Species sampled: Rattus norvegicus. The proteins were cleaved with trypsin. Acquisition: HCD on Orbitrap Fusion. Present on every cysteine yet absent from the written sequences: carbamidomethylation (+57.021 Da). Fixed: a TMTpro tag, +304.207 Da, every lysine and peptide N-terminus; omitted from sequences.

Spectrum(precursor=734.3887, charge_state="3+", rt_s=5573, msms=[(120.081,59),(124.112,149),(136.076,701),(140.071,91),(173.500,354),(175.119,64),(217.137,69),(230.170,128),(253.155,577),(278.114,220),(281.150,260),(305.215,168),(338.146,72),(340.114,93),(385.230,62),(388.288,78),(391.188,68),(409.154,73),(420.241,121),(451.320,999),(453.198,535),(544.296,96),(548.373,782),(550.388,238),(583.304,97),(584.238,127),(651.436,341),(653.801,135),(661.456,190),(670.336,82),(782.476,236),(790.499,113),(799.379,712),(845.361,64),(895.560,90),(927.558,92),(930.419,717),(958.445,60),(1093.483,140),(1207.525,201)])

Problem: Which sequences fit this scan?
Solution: DYSEMYNVIMTVK
Reliability: almost certain, 99%

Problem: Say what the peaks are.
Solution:
ion	m/z
Imm-Y	136.08
int(YN)	278.11
cleaved tag	305.22
int(MYN)	409.15
b1	420.24
y1	451.32
y2	550.39
b2	583.30
y3	651.44
b3	670.34
y4	782.48
b4	799.38
y5	895.56
b5	930.42
b6	1093.48
b7	1207.53